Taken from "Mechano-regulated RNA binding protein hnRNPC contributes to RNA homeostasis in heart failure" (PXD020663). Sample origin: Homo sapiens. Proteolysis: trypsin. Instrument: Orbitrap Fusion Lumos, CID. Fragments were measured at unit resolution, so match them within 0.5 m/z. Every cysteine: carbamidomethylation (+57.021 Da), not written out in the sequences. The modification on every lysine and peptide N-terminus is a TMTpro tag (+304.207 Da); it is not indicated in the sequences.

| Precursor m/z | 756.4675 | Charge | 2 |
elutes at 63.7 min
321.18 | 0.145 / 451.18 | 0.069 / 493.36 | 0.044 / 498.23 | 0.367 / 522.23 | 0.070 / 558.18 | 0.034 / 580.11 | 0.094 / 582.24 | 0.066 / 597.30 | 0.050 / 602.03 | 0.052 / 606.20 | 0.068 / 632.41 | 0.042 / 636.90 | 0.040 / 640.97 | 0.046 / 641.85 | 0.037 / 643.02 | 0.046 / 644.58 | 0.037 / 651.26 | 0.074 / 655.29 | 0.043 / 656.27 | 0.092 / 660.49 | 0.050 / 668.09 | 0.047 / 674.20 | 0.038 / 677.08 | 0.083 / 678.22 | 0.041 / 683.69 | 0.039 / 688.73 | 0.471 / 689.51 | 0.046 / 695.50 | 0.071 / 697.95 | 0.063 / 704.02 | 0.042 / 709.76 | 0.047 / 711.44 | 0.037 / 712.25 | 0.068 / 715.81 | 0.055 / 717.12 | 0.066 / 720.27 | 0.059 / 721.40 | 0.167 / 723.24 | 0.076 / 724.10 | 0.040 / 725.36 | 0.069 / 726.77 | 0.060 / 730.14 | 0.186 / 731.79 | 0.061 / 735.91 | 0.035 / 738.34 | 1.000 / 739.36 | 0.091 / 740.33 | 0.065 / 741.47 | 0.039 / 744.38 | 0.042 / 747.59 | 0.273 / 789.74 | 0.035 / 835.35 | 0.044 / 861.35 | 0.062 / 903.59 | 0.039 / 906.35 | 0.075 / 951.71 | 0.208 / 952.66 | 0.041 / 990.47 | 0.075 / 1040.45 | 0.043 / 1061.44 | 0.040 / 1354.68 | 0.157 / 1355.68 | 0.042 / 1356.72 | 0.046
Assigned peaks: y1 +K 451.18, y2 +A 522.23, y3 +E 651.26, y5 +AL 835.35, y6 +A 906.35, b3 +STI 606.20, b6 +AAL 861.35, b7 +E 990.47, b8 +A 1061.44, prec-18^2 747.59
Proposed peptide: STIAALEAK, probability 85%
Mods: only the fixed ones
Formula: C55[13C]14H120N12[15N]4O20
Calculated monoisotopic mass: 1510.9216 Da
Precursor mass error: -0.8 ppm
Source protein: Myosin-11 (MYH11, P35749)
Order not shown by the fragments: S1-I3, A5-L6